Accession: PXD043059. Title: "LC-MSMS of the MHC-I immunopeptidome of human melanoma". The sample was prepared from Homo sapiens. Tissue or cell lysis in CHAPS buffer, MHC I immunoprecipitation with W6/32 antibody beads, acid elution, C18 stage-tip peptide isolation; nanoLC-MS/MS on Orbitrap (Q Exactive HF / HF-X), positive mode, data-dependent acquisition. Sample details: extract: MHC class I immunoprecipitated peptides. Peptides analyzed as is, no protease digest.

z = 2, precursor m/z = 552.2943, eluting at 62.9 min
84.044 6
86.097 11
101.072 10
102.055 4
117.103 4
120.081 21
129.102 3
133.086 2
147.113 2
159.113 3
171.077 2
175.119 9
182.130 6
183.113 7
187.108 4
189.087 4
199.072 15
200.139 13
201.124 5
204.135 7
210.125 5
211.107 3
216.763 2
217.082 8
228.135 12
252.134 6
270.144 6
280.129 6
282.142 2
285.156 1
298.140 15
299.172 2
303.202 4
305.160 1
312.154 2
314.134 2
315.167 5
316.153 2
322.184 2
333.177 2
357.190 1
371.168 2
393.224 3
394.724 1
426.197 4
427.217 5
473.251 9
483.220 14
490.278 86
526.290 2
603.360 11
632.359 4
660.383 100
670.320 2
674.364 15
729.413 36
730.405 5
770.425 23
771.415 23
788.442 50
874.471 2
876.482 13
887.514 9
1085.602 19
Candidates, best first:
- ESVQGLPAFR	0.99
PTMs: none | Error: -2.8 ppm | Bond coverage: 8 of 9 | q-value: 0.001 | Protein match: Lysosome membrane protein 2 (SCARB2, Q14108) | Protein positions: 285-294 | Neutral mass: 1102.574 Da
Annotation:
- y1+, 175.119
- y2+, 322.184
- y3+, 393.224
- y4+, 490.278
- y5+, 603.360
- y6+, 660.383
- y7+, 788.442
- y7++, 394.724
- y8+, 887.514
- b2+, 217.082
- b3+, 316.153
- y2-NH3+, 305.160
- y4-NH3+, 473.251
- y7-NH3+, 771.415
- b2-H2O+, 199.072
- b3-H2O+, 298.140
- b4-H2O+, 426.197
- b5-H2O+, 483.220
- a1+, 102.055
- a2+, 189.087
- internal-SV-CO, 159.113
- internal-SV, 187.108
- internal-VQ-CO, 200.139
- internal-VQ, 228.135
- internal-VQG, 285.156
- internal-QGL, 299.172
- internal-SVQ, 315.167
- E-H2O immonium, 84.044
- L/I immonium, 86.097
- Q immonium, 101.072
- F immonium, 120.081